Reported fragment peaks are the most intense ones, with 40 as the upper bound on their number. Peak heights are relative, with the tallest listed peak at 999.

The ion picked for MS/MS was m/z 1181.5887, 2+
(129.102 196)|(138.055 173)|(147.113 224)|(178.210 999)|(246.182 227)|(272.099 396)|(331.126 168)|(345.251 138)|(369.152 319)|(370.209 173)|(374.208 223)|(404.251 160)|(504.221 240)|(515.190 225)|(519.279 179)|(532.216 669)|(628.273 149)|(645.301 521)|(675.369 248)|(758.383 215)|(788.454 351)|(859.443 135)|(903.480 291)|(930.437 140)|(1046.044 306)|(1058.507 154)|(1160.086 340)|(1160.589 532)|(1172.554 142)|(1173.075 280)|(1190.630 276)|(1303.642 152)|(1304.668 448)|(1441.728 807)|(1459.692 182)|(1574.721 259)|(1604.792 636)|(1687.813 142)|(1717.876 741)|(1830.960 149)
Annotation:
147.11: y1 +K
246.18: y2 +V
345.25: y3 +V
675.37: y6 +TND
788.45: y7 +I
903.48: y8 +D
1190.63: y11 +STV
1304.67: y12 +N
1441.73: y13 +H
1604.79: y14 +Y
1717.88: y15 +L
859.44: y15++
1830.96: y16 +I
1046.04: y18++ +PY
532.22: b4
645.30: b5 +I
758.38: b6 +L
1058.51: b8 +YH
1172.55: b9 +N
1459.69: b12 +STV
1574.72: b13 +D
1687.81: b14 +I
129.10: y1-H2O
628.27: b5-NH3
1173.08: parent-NH3++
331.13: int TND
374.21: int PYI
Sequence: [Acetyl]-NN[Deamidated]PYILYHNSTVDITNDVVK
How sure: 45%
Other possibilities: [Acetyl]-N[Deamidated]NPYILYHNSTVDITNDVVK (45%)
Measured neutral mass: 2361.163 Da

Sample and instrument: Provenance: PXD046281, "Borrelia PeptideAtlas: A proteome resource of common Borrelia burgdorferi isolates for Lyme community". The biological material was derived from Borreliella burgdorferi. Sample conditions: run type: fraction series; strain: B31-5A4; extract: total proteome, high pH reversed-phase fractionation; fraction: fraction 2.